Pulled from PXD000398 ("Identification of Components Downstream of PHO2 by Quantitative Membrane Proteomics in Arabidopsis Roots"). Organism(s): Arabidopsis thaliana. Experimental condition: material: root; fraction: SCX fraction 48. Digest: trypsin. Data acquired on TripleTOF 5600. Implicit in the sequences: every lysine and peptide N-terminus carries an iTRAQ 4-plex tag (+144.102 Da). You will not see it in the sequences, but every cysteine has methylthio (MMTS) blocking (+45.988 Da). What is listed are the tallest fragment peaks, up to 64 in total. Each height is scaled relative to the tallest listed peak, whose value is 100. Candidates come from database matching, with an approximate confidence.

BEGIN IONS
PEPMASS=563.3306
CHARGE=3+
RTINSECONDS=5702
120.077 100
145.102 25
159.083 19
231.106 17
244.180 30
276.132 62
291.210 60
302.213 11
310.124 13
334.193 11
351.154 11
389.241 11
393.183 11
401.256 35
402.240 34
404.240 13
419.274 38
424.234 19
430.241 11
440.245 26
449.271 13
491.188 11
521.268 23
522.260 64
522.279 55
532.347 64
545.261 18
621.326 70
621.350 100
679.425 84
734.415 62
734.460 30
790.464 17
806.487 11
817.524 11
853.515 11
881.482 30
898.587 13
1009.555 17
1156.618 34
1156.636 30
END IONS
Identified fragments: 291.210: y1 +K | 419.274: y2 +Q | 532.347: y3 +I | 679.425: y4 +F | 404.240: y5++ +Q | 244.180: b1 +V | 522.260: b3 +YD | 621.326: b4 +V | 734.415: b5 +I | 881.482: b6 +F | 1009.555: b7 +Q | 1156.618: b8 +F | 402.240: y2-NH3 | 790.464: y5-NH3 | 276.132: int(FQ)
Leading candidate: VYDVIFQFIQK [secure, 99%]
Formula: C77[13C]6H126N16[15N]2O19 | Backbone bonds with an ion: 9 of 10 | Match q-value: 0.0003 | Taxon: Arabidopsis thaliana | Neutral mass: 1686.970 Da